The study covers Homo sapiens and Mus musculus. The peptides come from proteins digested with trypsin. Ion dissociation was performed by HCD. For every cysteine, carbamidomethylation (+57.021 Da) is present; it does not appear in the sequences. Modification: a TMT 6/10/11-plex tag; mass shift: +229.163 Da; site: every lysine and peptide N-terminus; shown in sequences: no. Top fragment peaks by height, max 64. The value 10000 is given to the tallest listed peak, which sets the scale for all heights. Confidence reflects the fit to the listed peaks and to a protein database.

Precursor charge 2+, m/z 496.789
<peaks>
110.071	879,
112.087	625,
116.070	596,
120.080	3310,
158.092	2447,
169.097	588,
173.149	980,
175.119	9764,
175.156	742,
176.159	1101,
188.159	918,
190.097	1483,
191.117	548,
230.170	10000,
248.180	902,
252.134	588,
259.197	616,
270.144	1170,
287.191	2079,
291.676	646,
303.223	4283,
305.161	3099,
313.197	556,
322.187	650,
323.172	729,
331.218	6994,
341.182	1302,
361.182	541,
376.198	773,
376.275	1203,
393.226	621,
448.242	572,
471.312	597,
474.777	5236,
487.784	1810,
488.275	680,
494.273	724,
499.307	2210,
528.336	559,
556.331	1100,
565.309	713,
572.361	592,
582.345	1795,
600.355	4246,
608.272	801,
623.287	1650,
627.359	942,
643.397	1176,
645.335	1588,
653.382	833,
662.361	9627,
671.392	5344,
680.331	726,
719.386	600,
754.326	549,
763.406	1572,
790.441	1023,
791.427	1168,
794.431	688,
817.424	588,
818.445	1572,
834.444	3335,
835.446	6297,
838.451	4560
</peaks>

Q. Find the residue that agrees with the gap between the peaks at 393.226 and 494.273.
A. The gap amounts to 101.047; the matching residue is threonine (T) at residue mass 101.048.

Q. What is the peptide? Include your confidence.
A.
- TPATAFR, 99%

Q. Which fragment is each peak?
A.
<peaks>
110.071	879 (?),
112.087	625 (immonium R-NH3),
116.070	596 (?),
120.080	3310 (immonium F),
158.092	2447 (y1-NH3),
169.097	588 (int. PA),
173.149	980 (?),
175.119	9764 (y1),
175.156	742 (?),
176.159	1101 (?),
188.159	918 (?),
190.097	1483 (?),
191.117	548 (?),
230.170	10000 (tag ion),
248.180	902 (?),
252.134	588 (int. PAT-H2O),
259.197	616 (?),
270.144	1170 (int. PAT),
287.191	2079 (?),
291.676	646 (?),
303.223	4283 (a1),
305.161	3099 (y2-NH3),
313.197	556 (?),
322.187	650 (y2),
323.172	729 (y6-NH3 2+),
331.218	6994 (b1),
341.182	1302 (int. PATA),
361.182	541 (?),
376.198	773 (y3-NH3),
376.275	1203 (?),
393.226	621 (y3),
448.242	572 (?),
471.312	597 (a3),
474.777	5236 (?),
487.784	1810 (precursor-H2O 2+),
488.275	680 (precursor-NH3 2+),
494.273	724 (y4),
499.307	2210 (b3),
528.336	559 (?),
556.331	1100 (?),
565.309	713 (y5),
572.361	592 (a4),
582.345	1795 (b4-H2O),
600.355	4246 (b4),
608.272	801 (?),
623.287	1650 (?),
627.359	942 (?),
643.397	1176 (a5),
645.335	1588 (y6-NH3),
653.382	833 (b5-H2O),
662.361	9627 (y6),
671.392	5344 (b5),
680.331	726 (?),
719.386	600 (?),
754.326	549 (?),
763.406	1572 (?),
790.441	1023 (?),
791.427	1168 (?),
794.431	688 (?),
817.424	588 (?),
818.445	1572 (?),
834.444	3335 (?),
835.446	6297 (?),
838.451	4560 (?)
</peaks>

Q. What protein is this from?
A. Reelin (RELN, P78509, Homo sapiens), residues 1570 to 1576 (shared; other genes: 1).